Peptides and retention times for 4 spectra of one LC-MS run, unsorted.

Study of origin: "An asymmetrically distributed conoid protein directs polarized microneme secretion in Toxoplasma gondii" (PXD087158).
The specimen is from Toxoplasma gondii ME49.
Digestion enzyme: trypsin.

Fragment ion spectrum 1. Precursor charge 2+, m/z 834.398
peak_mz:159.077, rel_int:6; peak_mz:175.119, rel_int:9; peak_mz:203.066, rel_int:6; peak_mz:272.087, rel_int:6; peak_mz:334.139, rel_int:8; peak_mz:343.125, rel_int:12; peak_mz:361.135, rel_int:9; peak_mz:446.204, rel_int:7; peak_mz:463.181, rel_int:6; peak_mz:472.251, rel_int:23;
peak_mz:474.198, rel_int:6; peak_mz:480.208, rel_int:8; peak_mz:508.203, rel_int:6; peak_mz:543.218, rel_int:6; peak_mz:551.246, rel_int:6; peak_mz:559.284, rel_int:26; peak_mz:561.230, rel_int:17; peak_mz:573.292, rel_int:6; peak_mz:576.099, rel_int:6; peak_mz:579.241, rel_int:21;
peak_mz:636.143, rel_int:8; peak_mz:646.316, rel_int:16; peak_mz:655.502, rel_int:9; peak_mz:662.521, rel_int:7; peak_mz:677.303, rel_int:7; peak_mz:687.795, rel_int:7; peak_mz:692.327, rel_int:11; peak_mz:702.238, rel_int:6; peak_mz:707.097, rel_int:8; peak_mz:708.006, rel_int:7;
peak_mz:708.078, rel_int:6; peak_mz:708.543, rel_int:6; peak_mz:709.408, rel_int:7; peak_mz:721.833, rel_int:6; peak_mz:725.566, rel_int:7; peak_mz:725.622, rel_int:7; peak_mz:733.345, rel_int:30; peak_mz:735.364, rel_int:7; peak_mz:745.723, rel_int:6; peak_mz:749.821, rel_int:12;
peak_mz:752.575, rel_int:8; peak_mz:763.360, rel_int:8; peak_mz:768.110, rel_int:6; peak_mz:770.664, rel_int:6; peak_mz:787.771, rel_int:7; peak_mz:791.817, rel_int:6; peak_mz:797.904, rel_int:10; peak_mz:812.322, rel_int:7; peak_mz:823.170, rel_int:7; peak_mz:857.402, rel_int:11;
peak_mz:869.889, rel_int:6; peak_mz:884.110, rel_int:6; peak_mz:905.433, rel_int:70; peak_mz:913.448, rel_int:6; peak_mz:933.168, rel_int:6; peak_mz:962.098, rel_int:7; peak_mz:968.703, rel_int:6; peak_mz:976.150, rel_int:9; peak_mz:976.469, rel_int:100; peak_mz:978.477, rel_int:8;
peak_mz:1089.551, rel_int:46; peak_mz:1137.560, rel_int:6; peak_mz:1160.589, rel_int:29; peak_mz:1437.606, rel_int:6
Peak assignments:
159.077 internal SA
175.119 y1
203.066 b2
272.087 b3-18
343.125 b4-18
361.135 b4
472.251 y4
480.208 a5
508.203 b5
551.246 a6
559.284 y5
561.230 b6-18
579.241 b6
646.316 y6
692.327 b7
733.345 y7
735.364 a8
763.360 b8
905.433 y9
976.469 y10
1089.551 y11
1160.589 y12
Peptide: DSSAFALAATSSSPAER
Assignment confidence: 0.99
Retention time: 44.4 min

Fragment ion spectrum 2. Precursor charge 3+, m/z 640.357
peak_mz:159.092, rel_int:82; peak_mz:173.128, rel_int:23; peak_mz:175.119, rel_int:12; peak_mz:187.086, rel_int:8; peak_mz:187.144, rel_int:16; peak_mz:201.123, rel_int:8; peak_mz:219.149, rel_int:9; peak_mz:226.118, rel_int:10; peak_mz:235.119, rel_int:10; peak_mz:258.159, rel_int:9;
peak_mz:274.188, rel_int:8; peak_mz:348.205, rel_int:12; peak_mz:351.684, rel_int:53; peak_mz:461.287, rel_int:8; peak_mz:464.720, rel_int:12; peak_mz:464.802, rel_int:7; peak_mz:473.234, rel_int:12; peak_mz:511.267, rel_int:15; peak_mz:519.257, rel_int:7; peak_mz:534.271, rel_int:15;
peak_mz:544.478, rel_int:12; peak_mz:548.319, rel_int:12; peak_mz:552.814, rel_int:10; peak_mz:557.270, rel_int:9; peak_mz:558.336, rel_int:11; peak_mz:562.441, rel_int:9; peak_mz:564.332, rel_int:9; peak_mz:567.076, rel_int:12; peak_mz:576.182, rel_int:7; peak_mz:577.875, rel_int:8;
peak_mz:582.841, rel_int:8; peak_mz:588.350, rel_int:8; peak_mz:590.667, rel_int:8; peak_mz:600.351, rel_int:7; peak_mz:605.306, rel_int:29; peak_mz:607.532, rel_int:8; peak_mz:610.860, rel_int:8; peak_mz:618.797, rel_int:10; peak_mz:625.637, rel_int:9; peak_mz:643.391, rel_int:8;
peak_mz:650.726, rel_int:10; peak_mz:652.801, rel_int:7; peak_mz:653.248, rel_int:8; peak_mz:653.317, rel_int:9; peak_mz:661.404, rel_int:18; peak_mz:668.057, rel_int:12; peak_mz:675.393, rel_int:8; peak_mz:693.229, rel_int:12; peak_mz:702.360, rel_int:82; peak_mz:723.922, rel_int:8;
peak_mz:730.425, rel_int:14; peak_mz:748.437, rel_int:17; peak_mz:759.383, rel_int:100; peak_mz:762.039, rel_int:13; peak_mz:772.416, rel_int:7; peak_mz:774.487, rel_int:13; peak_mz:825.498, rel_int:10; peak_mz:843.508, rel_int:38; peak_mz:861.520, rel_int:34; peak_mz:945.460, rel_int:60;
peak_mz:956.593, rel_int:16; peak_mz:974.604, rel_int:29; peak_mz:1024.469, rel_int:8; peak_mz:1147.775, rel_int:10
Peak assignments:
159.092 Imm-W
173.128 a2
175.119 y1
201.123 b2
226.118 internal GPA
235.119 internal PH
274.188 y2
348.205 internal IPH
351.684 y6^2+
461.287 internal IPHI
464.720 y8-17^2+
473.234 y8^2+
534.271 y4
548.319 b5
600.351 b11-18^2+
605.306 y5
643.391 b6-18
661.404 b6
702.360 y6
730.425 b7-18
748.437 b7
759.383 y7
843.508 b8-18
861.520 b8
945.460 y8
956.593 b9-18
974.604 b9
Peptide: SIPHILSLLWGPAMEVR
Assignment confidence: 0.99
Retention time: 88.5 min

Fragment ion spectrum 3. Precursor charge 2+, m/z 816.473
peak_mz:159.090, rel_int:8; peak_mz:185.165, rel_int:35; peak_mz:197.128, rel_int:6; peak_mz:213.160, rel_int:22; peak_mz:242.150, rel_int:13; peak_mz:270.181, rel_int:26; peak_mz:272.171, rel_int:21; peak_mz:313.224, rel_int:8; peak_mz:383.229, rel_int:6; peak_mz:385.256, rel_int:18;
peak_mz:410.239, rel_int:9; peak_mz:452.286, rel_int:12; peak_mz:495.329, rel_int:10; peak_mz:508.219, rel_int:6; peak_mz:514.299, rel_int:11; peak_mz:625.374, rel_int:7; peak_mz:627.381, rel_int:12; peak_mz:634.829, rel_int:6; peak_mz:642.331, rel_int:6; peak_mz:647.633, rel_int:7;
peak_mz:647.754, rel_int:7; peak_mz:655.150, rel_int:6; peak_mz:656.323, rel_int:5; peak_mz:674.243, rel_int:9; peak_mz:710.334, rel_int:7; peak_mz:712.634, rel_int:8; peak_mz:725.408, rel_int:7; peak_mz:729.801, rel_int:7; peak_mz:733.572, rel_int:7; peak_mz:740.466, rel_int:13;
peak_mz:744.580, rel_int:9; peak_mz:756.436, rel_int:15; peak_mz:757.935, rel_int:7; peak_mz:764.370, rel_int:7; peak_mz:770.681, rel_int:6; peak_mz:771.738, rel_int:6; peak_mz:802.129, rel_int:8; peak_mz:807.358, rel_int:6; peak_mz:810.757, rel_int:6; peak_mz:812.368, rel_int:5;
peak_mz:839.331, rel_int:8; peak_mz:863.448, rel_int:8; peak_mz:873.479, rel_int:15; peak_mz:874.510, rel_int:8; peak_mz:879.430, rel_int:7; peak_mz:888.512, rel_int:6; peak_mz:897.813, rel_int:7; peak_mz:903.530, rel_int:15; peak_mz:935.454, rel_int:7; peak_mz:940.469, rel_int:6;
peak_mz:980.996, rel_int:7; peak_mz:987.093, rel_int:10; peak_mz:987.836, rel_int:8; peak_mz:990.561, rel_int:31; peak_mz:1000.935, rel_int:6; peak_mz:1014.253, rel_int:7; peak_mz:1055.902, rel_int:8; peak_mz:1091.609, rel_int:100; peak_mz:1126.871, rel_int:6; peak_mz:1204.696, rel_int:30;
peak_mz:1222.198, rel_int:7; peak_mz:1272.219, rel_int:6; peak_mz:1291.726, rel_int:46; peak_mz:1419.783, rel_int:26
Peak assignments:
185.165 a2
213.160 b2
242.150 internal LGA
270.181 b3
272.171 y2
385.256 y3
410.239 b5-18
514.299 y4
627.381 y5
740.466 y6
757.935 y14-18^2+
903.530 y7
990.561 y8
1091.609 y9
1204.696 y10
1291.726 y11
1419.783 y13
Peptide: VLGASITSYLLELPR
Assignment confidence: 0.99
Retention time: 86.5 min

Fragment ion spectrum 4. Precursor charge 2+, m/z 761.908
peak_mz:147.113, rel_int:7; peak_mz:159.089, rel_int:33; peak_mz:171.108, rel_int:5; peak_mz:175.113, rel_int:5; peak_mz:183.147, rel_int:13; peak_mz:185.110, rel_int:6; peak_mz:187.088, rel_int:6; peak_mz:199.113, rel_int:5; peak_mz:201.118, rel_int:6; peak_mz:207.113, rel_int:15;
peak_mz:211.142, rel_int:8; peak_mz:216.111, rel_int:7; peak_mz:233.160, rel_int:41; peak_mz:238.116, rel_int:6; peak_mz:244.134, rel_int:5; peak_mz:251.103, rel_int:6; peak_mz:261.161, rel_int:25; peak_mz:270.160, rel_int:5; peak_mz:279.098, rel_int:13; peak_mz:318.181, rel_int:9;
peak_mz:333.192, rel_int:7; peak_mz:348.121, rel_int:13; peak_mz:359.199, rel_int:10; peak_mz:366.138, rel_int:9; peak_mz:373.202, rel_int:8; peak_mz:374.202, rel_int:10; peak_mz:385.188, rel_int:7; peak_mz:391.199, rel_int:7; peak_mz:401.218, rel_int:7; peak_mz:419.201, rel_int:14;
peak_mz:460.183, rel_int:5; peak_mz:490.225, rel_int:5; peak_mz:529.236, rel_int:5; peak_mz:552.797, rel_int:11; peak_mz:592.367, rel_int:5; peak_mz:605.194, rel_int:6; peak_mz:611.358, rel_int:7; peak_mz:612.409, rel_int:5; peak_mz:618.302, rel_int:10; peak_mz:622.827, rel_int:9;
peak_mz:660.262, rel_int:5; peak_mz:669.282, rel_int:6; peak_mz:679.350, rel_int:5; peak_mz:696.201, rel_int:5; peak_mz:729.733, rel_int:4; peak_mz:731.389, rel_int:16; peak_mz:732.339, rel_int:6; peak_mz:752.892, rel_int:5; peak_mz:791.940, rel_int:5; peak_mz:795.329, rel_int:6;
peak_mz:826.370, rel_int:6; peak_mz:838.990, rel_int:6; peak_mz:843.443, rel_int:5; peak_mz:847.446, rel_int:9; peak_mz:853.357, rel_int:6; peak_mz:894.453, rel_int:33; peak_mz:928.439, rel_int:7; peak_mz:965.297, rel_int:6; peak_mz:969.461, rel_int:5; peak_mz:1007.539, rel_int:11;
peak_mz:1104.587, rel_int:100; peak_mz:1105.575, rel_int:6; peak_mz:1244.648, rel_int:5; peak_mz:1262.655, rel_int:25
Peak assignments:
183.147 internal PI-28
211.142 internal PI
261.161 b2
318.181 b3
359.199 y3
401.218 b4-18
552.797 y9^2+
611.358 b6-18
618.302 y5
622.827 y11-18^2+
731.389 y6
894.453 y7
1007.539 y8
1104.587 y9
1244.648 b11-17
1262.655 y11
Peptide: FLGTPIYLQMPSR
Assignment confidence: 0.99
Retention time: 68.6 min